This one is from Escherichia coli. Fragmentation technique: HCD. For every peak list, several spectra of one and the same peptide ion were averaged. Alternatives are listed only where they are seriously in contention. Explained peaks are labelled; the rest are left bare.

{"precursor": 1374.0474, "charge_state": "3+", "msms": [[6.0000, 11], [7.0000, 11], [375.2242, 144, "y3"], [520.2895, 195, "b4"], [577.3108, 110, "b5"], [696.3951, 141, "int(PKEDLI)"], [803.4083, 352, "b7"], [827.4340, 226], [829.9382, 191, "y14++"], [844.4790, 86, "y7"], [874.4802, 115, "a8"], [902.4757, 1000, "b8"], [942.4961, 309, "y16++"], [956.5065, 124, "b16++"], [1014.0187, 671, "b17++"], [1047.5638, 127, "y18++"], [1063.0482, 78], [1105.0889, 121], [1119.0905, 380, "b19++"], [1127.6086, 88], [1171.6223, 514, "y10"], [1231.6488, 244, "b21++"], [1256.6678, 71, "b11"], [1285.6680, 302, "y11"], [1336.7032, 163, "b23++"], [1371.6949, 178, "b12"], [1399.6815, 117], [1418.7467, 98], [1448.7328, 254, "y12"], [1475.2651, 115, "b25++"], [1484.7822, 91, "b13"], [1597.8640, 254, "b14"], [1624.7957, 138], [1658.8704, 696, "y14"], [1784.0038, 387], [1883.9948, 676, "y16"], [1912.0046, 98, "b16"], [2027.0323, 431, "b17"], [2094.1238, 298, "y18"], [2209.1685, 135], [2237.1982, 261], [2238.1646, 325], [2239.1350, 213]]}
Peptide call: SRYIGPEVPKEDLIWQDPLPQPIYNPTEQDIIDLK (0.99)
PTMs: none; Formula: C189H291N45O58; Matched intensity: 79%; Backbone bonds with an ion: 17 of 34; Protein: Catalase-peroxidase (katG, P13029); Protein's organism: Escherichia coli